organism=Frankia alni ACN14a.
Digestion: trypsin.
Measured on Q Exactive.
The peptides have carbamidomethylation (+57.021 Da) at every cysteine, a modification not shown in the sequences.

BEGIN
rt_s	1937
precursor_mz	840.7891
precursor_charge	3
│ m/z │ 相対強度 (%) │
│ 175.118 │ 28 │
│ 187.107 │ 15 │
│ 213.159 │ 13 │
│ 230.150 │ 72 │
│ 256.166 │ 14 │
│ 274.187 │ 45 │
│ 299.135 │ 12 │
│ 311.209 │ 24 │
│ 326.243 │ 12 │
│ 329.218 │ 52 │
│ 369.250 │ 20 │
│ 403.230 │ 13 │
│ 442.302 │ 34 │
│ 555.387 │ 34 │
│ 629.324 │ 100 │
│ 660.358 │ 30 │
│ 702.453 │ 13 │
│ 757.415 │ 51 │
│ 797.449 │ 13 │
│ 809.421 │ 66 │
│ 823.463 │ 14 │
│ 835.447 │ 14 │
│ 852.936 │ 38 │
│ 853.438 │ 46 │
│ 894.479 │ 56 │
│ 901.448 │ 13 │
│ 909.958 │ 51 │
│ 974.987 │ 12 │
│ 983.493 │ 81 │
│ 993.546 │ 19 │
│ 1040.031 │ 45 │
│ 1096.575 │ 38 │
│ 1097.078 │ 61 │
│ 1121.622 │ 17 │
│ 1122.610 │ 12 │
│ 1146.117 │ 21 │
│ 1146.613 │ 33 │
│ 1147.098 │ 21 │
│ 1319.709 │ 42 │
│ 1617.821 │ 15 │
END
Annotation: 175.118: y1, 213.159: int(VL), 230.150: b2, 274.187: y2, 299.135: int(NSP), 311.209: b3-H2O, 326.243: int(VLL), 329.218: b3, 403.230: y3, 442.302: b4, 555.387: b5, 629.324: y5, 660.358: y12²⁺, 702.453: b6, 757.415: y6, 809.421: y15²⁺, 852.936: y16²⁺, 853.438: y16²⁺ isotope, 894.479: y7, 901.448: y17-NH3²⁺, 909.958: y17²⁺, 974.987: y18-NH3²⁺, 983.493: y18²⁺, 993.546: y8, 1040.031: y19²⁺, 1096.575: y20²⁺, 1097.078: y20²⁺ isotope, 1146.117: y21²⁺, 1146.613: y21²⁺ isotope, 1319.709: y12, 1617.821: y15
Shortlist:
1. TKVLLFNSPSNPTGAVHKPEEVR (prob. 99%)
Mods: none | Calculated mass: 2519.3496 Da | Precursor error: -1.6 ppm | Share of listed intensity explained: 89% | Backbone bonds with an ion: 15 of 22 | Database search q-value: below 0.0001 | Protein: Aminotransferase (aspC, Q0RRT8) | Residues: 166-188 | Precursor neutral mass: 2519.345 Da